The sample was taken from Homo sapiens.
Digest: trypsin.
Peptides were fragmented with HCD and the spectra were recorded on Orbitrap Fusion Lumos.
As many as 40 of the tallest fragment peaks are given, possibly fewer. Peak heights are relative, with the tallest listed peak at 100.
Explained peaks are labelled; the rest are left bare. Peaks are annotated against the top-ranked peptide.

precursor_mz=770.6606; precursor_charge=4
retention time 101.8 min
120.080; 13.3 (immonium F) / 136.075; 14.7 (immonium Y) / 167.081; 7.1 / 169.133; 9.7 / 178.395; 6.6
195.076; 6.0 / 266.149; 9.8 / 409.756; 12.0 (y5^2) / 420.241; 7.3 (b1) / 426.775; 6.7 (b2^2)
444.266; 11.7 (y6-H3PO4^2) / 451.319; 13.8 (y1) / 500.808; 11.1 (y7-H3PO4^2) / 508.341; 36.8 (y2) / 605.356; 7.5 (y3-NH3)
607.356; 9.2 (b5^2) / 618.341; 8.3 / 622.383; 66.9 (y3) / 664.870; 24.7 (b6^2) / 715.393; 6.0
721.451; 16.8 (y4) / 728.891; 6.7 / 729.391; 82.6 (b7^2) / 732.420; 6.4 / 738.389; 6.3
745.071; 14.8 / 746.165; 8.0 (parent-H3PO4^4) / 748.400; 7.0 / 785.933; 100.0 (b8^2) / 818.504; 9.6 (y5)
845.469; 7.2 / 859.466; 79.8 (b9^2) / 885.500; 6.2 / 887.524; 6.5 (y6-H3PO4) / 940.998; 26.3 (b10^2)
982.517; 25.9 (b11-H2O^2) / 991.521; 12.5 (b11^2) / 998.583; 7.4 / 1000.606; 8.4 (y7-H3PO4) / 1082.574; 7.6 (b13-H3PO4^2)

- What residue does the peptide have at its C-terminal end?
  Lysine, symbol K.

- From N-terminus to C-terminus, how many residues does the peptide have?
  Its length is 18 residues.

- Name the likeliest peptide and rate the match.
  * [+304.2071]-DK[+304.2071]PTYDEIFYTLS[+79.9663]PVNGK[+304.2071], 0.99

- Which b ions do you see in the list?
  b1, b2, b5, b6, b7, b8, b9, b10 and b11.

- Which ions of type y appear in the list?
  y1, y2, y3, y4 and y5.

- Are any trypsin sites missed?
  No.